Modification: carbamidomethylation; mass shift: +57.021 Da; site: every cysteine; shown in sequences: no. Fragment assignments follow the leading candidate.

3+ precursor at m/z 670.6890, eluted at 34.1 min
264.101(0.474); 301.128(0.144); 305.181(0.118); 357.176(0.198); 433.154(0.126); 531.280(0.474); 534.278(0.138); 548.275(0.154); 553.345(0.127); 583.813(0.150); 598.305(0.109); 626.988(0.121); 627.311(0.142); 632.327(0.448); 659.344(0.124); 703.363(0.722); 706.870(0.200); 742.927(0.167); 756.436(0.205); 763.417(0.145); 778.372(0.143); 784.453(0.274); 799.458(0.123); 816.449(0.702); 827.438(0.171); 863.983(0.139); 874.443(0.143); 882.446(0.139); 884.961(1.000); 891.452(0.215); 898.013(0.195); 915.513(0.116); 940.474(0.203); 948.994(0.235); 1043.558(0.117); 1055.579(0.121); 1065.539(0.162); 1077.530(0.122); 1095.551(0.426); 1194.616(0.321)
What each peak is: none
Potential peptides: no peptide assigned
Measured neutral mass: 2009.045 Da

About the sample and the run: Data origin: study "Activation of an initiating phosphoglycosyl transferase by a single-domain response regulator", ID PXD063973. organism=Myxococcus xanthus DK 1622. Recorded for this sample: strain: DK1622 background; material: cells. The protein sample was treated with trypsin for digestion. Instrument = Orbitrap Exploris 480; fragmentation = HCD.